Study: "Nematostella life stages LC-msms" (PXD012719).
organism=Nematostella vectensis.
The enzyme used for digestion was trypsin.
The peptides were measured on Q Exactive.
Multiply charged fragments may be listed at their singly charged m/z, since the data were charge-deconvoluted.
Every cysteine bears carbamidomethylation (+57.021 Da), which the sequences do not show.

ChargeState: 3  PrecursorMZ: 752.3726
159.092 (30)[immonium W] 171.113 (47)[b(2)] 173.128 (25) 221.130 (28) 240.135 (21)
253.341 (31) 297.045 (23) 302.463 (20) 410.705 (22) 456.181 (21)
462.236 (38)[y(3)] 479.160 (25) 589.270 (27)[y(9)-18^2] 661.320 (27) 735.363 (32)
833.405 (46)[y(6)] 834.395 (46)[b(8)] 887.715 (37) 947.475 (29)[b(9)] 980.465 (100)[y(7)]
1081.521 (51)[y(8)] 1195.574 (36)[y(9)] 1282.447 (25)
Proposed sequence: AVMGPQSYLLNTFEELWEK - 0.90
Molecular formula: C104H155N23O31S
Calculated monoisotopic mass: 2254.0980 Da
Bonds covered: 8 of 18
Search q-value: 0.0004
Source protein: Major vault protein (NEMVEDRAFT_v1g238247, A7RH80)
Protein's organism: Nematostella vectensis
Residues whose order the peaks leave open: A1-V2, M3-Y8, E14-L16, W17-K19